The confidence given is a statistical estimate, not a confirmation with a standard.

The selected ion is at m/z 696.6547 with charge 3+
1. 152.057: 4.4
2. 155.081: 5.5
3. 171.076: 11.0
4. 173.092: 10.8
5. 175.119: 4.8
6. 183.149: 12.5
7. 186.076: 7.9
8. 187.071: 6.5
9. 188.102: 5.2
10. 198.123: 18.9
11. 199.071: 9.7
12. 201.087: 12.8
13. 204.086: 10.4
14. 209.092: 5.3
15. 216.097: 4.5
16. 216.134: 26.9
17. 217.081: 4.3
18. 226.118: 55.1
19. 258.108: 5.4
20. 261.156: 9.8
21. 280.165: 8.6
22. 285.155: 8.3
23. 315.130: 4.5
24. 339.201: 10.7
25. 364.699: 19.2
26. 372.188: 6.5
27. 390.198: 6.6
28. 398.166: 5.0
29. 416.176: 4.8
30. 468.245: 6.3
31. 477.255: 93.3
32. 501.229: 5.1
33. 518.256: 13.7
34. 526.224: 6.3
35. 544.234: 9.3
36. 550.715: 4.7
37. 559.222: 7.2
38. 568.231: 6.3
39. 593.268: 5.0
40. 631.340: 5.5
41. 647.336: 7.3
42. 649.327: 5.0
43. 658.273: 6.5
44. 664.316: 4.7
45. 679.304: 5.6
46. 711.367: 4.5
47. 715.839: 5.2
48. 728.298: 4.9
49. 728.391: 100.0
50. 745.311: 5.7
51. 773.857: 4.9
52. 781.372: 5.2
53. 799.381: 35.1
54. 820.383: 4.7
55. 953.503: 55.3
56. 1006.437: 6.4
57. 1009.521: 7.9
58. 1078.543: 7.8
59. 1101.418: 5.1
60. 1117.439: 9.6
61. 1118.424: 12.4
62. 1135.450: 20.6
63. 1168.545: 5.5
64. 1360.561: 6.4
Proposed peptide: AENTQNSSSSEPQPIQENK (high, 99%)
Mods: none
Formula: C83H134N26O37
Calculated monoisotopic mass: 2086.9403 Da
Mass error: +0.9 ppm
Matched intensity: 70%
Bond coverage: 12 of 18
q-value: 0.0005
Order not fixed by the main ion series: A1-E2, S8-E11, P12-Q13, N18-K19
Annotation:
261.156 → y2
390.198 → y3
518.256 → y4
631.340 → y5
728.391 → y6
364.699 → y6++
953.503 → y8
477.255 → y8++
715.839 → y13++
201.087 → b2
315.130 → b3
416.176 → b4
544.234 → b5
658.273 → b6
745.311 → b7
1135.450 → b11
1360.561 → b13
372.188 → y3-H2O
501.229 → y4-NH3
711.367 → y6-NH3
468.245 → y8-H2O++
398.166 → b4-H2O
526.224 → b5-H2O
1117.439 → b11-H2O
1118.424 → b11-NH3
173.092 → a2
188.102 → NT-CO internal
198.123 → PQ-CO internal
199.071 → SE-H2O internal
216.097 → NT internal
217.081 → SE internal
226.118 → PQ internal
258.108 → QE internal
339.201 → QPI internal

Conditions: Proteolysis was carried out with trypsin. The peptide ions were fragmented by HCD.